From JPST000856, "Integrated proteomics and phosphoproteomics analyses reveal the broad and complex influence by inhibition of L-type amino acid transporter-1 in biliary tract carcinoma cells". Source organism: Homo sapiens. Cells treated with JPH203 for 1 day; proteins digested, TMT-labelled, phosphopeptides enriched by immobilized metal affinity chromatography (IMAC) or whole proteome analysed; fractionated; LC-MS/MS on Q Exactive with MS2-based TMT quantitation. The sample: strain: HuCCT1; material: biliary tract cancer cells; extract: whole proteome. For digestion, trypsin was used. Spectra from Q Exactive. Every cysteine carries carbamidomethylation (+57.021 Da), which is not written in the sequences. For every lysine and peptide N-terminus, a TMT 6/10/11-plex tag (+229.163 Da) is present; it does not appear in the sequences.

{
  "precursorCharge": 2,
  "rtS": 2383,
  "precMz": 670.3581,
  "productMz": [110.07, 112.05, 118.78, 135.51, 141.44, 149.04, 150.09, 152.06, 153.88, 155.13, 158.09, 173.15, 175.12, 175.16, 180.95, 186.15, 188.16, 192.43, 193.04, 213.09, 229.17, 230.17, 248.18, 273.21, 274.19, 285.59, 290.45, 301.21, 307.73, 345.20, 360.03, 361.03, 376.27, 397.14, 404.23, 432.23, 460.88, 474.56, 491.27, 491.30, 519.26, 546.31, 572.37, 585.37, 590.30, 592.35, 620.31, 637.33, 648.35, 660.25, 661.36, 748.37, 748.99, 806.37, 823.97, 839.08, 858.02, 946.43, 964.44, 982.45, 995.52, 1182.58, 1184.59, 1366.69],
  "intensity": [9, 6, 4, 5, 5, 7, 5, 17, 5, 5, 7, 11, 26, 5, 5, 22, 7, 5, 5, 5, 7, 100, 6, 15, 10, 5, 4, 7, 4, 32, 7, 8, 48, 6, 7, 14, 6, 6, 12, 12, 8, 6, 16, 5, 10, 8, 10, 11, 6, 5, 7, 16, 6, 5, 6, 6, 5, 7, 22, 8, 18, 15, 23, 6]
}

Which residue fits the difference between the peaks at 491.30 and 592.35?
The residue matching the gap of 101.05 is threonine (T), residue mass 101.05.

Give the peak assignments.
376.27 = y1+ +K; 491.30 = y2+ +D; 592.35 = y3+ +T; 995.52 = y7+; 345.20 = b1+ +D; 432.23 = b2+ +S; 519.26 = b3+ +S; 620.31 = b4+ +T; 748.37 = b5+ +Q; 964.44 = b7+ +TD; 946.43 = b7-H2O+; 404.23 = a2+; 491.27 = a3+; 661.36 = p-H2O++; 230.17 = intact tag

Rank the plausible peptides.
DSSTQTDK
Estimated probability: 0.99

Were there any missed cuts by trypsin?
No missed cleavages.